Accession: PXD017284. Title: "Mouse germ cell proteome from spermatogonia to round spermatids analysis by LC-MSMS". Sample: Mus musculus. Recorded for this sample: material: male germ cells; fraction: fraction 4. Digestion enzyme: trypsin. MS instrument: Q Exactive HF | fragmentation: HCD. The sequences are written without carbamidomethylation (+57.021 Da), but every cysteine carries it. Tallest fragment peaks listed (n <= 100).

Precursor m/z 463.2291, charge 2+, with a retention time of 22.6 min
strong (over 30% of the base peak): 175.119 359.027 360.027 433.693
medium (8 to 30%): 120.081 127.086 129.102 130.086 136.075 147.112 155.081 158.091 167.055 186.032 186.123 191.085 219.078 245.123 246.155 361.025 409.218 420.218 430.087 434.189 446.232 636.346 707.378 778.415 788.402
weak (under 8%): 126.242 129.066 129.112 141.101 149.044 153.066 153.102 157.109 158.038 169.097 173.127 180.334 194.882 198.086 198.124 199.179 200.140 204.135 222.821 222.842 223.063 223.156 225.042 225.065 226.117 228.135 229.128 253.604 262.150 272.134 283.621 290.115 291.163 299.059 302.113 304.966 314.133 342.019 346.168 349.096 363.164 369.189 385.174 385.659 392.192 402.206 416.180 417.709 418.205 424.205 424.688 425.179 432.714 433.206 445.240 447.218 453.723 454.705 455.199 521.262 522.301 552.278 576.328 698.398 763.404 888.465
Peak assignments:
| m/z | ion |
|---|---|
| 129.112 | immonium R |
| 136.075 | immonium Y |
| 155.081 | b2-CH4SO |
| 157.109 | y1-H2O |
| 158.091 | y1-NH3 |
| 175.119 | y1 |
| 191.085 | a2 |
| 219.078 | b2 |
| 226.117 | b3-CH4SO |
| 229.128 | y2-NH3 |
| 246.155 | y2 |
| 290.115 | b3 |
| 392.192 | y3-NH3 |
| 409.218 | y3 |
| 522.301 | y4 |
| 636.346 | y5 |
| 707.378 | y6 |
| 778.415 | y7 |
Candidates, best first:
- M(+15.99)AANLYAR - confident, 99%
PTMs: oxidation on M1
Elemental formula: C39H64N12O12S
Error: -5.5 ppm
Bond coverage: 7 of 7
From protein: Coatomer subunit beta (Copb1, Q9JIF7)
Species: Mus musculus
Observed mass: 924.444 Da
Residues the ladder does not order: none